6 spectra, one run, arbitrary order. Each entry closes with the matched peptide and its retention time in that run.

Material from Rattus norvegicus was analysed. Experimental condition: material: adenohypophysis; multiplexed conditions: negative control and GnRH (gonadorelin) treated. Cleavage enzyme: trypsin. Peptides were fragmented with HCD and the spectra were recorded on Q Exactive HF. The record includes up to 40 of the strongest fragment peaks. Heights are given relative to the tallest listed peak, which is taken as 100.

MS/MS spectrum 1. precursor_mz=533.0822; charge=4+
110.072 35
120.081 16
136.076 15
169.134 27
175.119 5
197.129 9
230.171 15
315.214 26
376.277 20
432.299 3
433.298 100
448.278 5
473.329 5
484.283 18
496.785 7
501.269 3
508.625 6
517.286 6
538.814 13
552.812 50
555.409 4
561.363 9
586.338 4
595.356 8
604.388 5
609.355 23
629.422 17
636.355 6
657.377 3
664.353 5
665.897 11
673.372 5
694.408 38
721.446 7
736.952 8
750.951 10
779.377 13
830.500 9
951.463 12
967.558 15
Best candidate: (+229.16)-FALPTAHHILGLPVGK(+229.16)
ID confidence: 99%
Marked peaks:
110.072 35 imm H
120.081 16 imm F
136.076 15 ?
169.134 27 internal PV-CO
175.119 5 ?
197.129 9 internal PV
230.171 15 tag ion
315.214 26 y4++
376.277 20 y1
432.299 3 ?
433.298 100 y2
448.278 5 b2
473.329 5 ?
484.283 18 b7++
496.785 7 ?
501.269 3 ?
508.625 6 ?
517.286 6 ?
538.814 13 ?
552.812 50 b8++
555.409 4 ?
561.363 9 b3
586.338 4 ?
595.356 8 ?
604.388 5 ?
609.355 23 b9++
629.422 17 y4
636.355 6 ?
657.377 3 ?
664.353 5 ?
665.897 11 b10++
673.372 5 ?
694.408 38 b11++
721.446 7 ?
736.952 8 ?
750.951 10 b12++
779.377 13 ?
830.500 9 b6
951.463 12 ?
967.558 15 b7
tR = 46.5 min

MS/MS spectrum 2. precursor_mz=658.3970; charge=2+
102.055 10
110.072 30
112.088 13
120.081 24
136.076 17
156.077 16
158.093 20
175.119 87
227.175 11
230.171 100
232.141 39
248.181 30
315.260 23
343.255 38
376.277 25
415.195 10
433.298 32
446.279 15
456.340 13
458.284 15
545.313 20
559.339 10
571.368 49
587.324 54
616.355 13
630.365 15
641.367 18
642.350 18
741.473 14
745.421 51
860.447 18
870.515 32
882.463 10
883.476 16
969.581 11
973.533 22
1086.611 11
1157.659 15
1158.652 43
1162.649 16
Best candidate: (+229.16)-LLDGLEVTAR
ID confidence: 99%
Marked peaks:
102.055 10 imm E
110.072 30 ?
112.088 13 imm R-NH3
120.081 24 ?
136.076 17 ?
156.077 16 ?
158.093 20 y1-NH3
175.119 87 y1
227.175 11 ?
230.171 100 tag ion
232.141 39 ?
248.181 30 ?
315.260 23 a1
343.255 38 b1
376.277 25 ?
415.195 10 ?
433.298 32 ?
446.279 15 ?
456.340 13 b2
458.284 15 ?
545.313 20 ?
559.339 10 ?
571.368 49 b3
587.324 54 ?
616.355 13 ?
630.365 15 ?
641.367 18 ?
642.350 18 ?
741.473 14 b5
745.421 51 y7
860.447 18 y8
870.515 32 b6
882.463 10 ?
883.476 16 ?
969.581 11 b7
973.533 22 y9
1086.611 11 ?
1157.659 15 ?
1158.652 43 ?
1162.649 16 ?
tR = 45.9 min

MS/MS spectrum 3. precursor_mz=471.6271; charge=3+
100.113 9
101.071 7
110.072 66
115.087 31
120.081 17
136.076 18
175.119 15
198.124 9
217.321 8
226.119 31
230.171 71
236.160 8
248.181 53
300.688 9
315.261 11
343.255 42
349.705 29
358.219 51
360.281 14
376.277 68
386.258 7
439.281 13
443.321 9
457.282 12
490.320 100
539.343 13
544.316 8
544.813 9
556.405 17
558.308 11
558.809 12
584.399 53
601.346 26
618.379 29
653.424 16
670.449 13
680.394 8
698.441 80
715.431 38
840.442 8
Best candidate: (+229.16)-IQINPQNK(+229.16)
ID confidence: 99%
Marked peaks:
100.113 9 ?
101.071 7 imm Q
110.072 66 ?
115.087 31 ?
120.081 17 ?
136.076 18 ?
175.119 15 ?
198.124 9 internal PQ-CO
217.321 8 ?
226.119 31 internal PQ
230.171 71 tag ion
236.160 8 ?
248.181 53 ?
300.688 9 ?
315.261 11 a1
343.255 42 b1
349.705 29 y4-NH3++
358.219 51 y4++
360.281 14 ?
376.277 68 y1
386.258 7 ?
439.281 13 ?
443.321 9 a2
457.282 12 ?
490.320 100 y2
539.343 13 ?
544.316 8 ?
544.813 9 ?
556.405 17 a3
558.308 11 ?
558.809 12 ?
584.399 53 b3
601.346 26 y3-NH3
618.379 29 y3
653.424 16 ?
670.449 13 a4
680.394 8 ?
698.441 80 b4
715.431 38 y4
840.442 8 ?
tR = 30.8 min

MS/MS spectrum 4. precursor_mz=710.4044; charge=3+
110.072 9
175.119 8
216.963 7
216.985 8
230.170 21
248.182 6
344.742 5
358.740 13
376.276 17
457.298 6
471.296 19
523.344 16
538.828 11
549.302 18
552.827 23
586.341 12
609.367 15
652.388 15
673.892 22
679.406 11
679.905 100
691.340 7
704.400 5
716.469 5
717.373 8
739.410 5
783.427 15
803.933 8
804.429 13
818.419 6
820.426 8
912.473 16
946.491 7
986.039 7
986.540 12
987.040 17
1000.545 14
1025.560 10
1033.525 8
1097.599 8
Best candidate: (+229.16)-K(+229.16)EPQYLEMEFK(+229.16)
ID confidence: 99%
Marked peaks:
110.072 9 ?
175.119 8 ?
216.963 7 ?
216.985 8 ?
230.170 21 tag ion
248.182 6 ?
344.742 5 ?
358.740 13 b2++
376.276 17 y1
457.298 6 ?
471.296 19 b4++
523.344 16 y2
538.828 11 ?
549.302 18 ?
552.827 23 b5++
586.341 12 ?
609.367 15 b6++
652.388 15 y3
673.892 22 b7++
679.406 11 ?
679.905 100 ?
691.340 7 ?
704.400 5 parent-H2O+++
716.469 5 b2
717.373 8 ?
739.410 5 b8++
783.427 15 y4
803.933 8 b9++
804.429 13 b9++ isotope
818.419 6 ?
820.426 8 ?
912.473 16 y5
946.491 7 ?
986.039 7 ?
986.540 12 ?
987.040 17 ?
1000.545 14 ?
1025.560 10 y6
1033.525 8 ?
1097.599 8 ?
tR = 42.5 min

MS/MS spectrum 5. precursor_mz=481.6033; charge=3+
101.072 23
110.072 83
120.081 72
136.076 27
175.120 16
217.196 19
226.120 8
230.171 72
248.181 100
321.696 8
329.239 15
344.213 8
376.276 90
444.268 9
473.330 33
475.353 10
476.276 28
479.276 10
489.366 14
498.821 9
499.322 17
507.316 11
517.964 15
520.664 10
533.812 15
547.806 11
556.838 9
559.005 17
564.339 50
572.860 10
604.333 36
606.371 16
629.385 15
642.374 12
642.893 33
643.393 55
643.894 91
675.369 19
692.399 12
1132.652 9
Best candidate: (+229.16)-VM(+15.99)QFQGMK(+229.16)
ID confidence: 99%
Marked peaks:
101.072 23 imm Q
110.072 83 ?
120.081 72 imm F
136.076 27 ?
175.120 16 ?
217.196 19 ?
226.120 8 ?
230.171 72 tag ion
248.181 100 ?
321.696 8 ?
329.239 15 b1
344.213 8 ?
376.276 90 y1
444.268 9 ?
473.330 33 ?
475.353 10 ?
476.276 28 b2
479.276 10 ?
489.366 14 ?
498.821 9 ?
499.322 17 ?
507.316 11 y2
517.964 15 ?
520.664 10 ?
533.812 15 ?
547.806 11 ?
556.838 9 ?
559.005 17 ?
564.339 50 y3
572.860 10 ?
604.333 36 b3
606.371 16 ?
629.385 15 ?
642.374 12 ?
642.893 33 ?
643.393 55 ?
643.894 91 ?
675.369 19 y4-NH3
692.399 12 y4
1132.652 9 ?
tR = 32.5 min

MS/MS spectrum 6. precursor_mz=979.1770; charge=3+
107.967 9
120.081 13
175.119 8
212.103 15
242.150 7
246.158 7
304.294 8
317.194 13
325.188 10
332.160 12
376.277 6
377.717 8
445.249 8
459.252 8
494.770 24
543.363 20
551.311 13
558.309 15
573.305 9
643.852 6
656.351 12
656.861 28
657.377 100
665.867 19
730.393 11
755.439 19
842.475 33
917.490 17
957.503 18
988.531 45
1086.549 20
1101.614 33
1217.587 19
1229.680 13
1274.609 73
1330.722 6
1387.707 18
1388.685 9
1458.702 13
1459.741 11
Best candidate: (+229.16)-EAQVPYALQTFAIGMEDSPDLLAAR
ID confidence: 99%
Marked peaks:
107.967 9 ?
120.081 13 imm F
175.119 8 y1
212.103 15 ?
242.150 7 internal LQ
246.158 7 y2
304.294 8 ?
317.194 13 y3
325.188 10 internal QVP
332.160 12 internal PYA
376.277 6 ?
377.717 8 ?
445.249 8 internal PYAL
459.252 8 ?
494.770 24 ?
543.363 20 y5
551.311 13 ?
558.309 15 b3
573.305 9 internal PYALQ
643.852 6 ?
656.351 12 ?
656.861 28 ?
657.377 100 b4
665.867 19 ?
730.393 11 ?
755.439 19 y7
842.475 33 y8
917.490 17 b6
957.503 18 y9
988.531 45 b7
1086.549 20 y10
1101.614 33 b8
1217.587 19 y11
1229.680 13 b9
1274.609 73 y12
1330.722 6 b10
1387.707 18 y13
1388.685 9 ?
1458.702 13 ?
1459.741 11 ?
tR = 55.4 min